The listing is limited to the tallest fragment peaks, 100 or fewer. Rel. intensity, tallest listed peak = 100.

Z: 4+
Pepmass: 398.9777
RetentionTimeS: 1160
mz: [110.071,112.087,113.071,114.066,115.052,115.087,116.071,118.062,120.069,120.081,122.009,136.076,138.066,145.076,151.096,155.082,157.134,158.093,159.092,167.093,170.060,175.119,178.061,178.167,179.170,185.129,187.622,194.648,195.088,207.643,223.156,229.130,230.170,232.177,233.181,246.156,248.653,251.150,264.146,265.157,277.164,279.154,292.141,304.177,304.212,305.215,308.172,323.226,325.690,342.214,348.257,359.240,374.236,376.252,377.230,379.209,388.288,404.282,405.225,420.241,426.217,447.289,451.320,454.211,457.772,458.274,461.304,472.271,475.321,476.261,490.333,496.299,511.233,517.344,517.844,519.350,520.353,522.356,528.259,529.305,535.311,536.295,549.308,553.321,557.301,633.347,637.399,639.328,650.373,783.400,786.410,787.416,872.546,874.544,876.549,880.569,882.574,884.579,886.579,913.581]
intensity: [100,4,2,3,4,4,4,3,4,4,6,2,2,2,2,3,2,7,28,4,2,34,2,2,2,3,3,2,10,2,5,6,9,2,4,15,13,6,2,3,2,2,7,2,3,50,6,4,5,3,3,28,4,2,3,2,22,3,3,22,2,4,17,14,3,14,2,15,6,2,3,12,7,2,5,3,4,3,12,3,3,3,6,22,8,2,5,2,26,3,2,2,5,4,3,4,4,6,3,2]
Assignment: (tmtpro)-C(mmts)GK(tmtpro)PGHLAR (99%)
Modifications: a TMTpro tag on the N-terminus, methylthio (MMTS) blocking on C1 and a TMTpro tag on K3; Elemental formula: C56[13C]14H119N17[15N]4O16S2; Theoretical neutral mass: 1591.8936 Da; Intensity explained: 59%; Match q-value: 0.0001; Protein: CCHC-type zinc finger nucleic acid binding protein (CNBP, P62633); Species: Homo sapiens; Measured neutral mass: 1591.882 Da
Annotation: Imm-H = 110.071; cleaved tag = 305.215; y1 = 175.119; y3 = 359.240; y6 = 650.373; y5 = 553.321; y2 = 246.156; b3^2 = 472.271; b1 = 454.211; y4^2 = 248.653; y4 = 496.299; internal GH = 195.088; y1-NH3 = 158.093; b2 = 511.233; internal PGH = 292.141; internal HL = 251.150; y2-NH3 = 229.130; internal GHL = 308.172; b5^2 = 549.308; internal HL-CO = 223.156; y6^2 = 325.690; internal GH-CO = 167.093; Imm-R-NH3 = 112.087; y3-NH3 = 342.214; internal PG = 155.082; internal PGHL = 405.225; internal GK(tmtpro) = 490.333; y5-NH3 = 536.295; internal LA = 185.129; y6-NH3 = 633.347; internal PGHLA = 476.261; internal LA-CO = 157.134; y5^2 = 277.164; a1 = 426.217; internal GHLA = 379.209

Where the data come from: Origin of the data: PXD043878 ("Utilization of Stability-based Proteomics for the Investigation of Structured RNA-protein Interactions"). Species of origin: Homo sapiens. Recorded for this sample: strain: LNCaP; material: nuclear lysate. The peptides result from digestion with trypsin. Run on Orbitrap Exploris 480, fragmented with HCD.